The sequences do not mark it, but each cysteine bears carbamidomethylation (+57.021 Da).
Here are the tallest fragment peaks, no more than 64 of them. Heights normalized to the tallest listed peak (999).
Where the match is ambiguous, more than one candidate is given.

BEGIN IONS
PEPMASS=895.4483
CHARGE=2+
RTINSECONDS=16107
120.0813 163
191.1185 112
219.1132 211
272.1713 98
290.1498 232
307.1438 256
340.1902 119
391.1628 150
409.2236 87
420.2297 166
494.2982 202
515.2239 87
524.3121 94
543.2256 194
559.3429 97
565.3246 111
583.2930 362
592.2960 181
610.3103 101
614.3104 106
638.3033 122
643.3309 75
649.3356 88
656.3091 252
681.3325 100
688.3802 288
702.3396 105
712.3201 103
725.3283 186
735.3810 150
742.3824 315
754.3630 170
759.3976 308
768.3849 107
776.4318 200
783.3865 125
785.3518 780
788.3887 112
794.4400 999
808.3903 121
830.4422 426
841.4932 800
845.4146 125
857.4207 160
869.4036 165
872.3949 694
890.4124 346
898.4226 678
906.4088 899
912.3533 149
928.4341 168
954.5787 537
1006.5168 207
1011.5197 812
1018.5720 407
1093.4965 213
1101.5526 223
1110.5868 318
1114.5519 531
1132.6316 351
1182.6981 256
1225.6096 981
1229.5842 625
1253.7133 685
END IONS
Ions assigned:
- 1225.61: y10+
- 1011.52: y8+
- 785.35: y6+
- 583.29: y4+
- 1110.59: y9+
- 307.14: y2+
- 290.15: b3+
- 219.11: b2+
- 420.23: y3+
- 120.08: Imm-F
- 391.16: internal FQD
- 191.12: a2+
Peptide call: FAAFQDVLLSDYLCK - near certain, 99%
Mods: only the fixed ones | Precursor error: +3.6 ppm | Bonds covered: 9 of 14 | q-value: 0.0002 | Protein match: CBF/Mak21 family protein (BN1205_010855, V4YNC8) | Protein's organism: Toxoplasma gondii | Neutral mass: 1788.882 Da | Order not shown by the fragments: F1-A2, F4-Q5, S10-D11, C14-K15

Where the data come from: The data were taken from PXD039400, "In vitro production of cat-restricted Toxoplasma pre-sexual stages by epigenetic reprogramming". Species in the dataset: Homo sapiens and Toxoplasma gondii RH. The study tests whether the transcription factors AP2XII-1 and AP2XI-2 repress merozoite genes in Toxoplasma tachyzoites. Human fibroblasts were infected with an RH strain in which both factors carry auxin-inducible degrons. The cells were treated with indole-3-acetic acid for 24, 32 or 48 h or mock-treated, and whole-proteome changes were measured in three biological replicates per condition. Sample conditions: strain: RH AP2XII-1 mAID / AP2XI-2 mAID; material: infected human foreskin fibroblast cells; genotype: AP2XII-1 and AP2XI-2 conditional double knockdown (auxin-inducible degron); treatment: indole-3-acetic acid (AP2 depletion); time: 48 h; medium: DMEM with 10% fetal bovine serum. Proteins were cut into peptides with trypsin. Spectra from Q Exactive HF.